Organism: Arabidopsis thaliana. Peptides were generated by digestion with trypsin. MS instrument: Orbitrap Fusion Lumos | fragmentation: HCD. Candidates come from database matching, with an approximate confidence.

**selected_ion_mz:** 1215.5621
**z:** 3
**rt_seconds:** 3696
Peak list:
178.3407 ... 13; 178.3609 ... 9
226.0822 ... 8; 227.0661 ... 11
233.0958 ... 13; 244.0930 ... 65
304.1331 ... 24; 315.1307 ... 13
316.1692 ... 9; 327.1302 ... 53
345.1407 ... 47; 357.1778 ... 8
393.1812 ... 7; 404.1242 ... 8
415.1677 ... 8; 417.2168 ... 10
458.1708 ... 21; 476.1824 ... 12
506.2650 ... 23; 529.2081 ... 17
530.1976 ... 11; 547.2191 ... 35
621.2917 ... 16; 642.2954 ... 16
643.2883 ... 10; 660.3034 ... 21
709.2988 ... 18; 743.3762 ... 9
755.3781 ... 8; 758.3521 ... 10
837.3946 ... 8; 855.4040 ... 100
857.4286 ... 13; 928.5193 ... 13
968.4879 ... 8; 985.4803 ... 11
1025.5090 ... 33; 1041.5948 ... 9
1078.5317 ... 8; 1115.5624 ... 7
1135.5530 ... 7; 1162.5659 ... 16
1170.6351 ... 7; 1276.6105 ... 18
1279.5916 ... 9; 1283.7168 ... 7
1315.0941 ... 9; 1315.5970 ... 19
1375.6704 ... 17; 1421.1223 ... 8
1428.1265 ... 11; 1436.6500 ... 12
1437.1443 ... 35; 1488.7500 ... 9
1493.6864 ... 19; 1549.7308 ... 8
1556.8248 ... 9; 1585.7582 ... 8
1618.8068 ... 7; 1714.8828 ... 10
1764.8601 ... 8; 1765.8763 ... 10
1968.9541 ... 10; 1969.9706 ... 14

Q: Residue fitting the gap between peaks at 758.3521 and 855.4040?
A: The residue matching the gap of 97.0519 is proline (P), residue mass 97.0528.

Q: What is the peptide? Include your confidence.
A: DQTMALINEAC(+57.02)ENWGFFEIVNHGLPHDLMDK
How sure: 0.99

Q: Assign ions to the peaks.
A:
- 226.08: b2-H2O
- 227.07: b2-NH3
- 233.10: internal TM
- 244.09: b2
- 304.13: internal TMA
- 315.13: internal NEA
- 316.17: internal MAL
- 327.13: b3-H2O
- 345.14: b3
- 357.18: internal INE
- 393.18: y3
- 404.12: internal C(+57.02)EN
- 417.22: internal TMAL
- 458.17: b4-H2O
- 476.18: b4
- 506.27: y4
- 529.21: b5-H2O
- 530.20: b5-NH3
- 547.22: b5
- 621.29: y5
- 642.30: b6-H2O
- 660.30: b6
- 709.30: internal PHDLMD
- 755.38: b7-H2O
- 758.35: y6
- 837.39: y7-H2O
- 855.40: y7
- 968.49: y8
- 1025.51: y9
- 1162.57: y10
- 1276.61: y11
- 1279.59: y21 2+
- 1315.09: y22 2+
- 1315.60: y22 2+ 13C
- 1375.67: y12
- 1428.13: y24-NH3 2+
- 1436.65: y24 2+
- 1437.14: y24 2+ 13C
- 1549.73: y26 2+
- 1764.86: y15
- 1765.88: y15 13C
- 1968.95: y17
- 1969.97: y17 13C

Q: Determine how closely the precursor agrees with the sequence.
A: Calculated m/z: 1215.5584; error: +3.0 ppm.

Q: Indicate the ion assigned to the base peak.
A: m/z 855.4040 is due to y7, that is, the last 7 residues (PHDLMDK), charge 1+.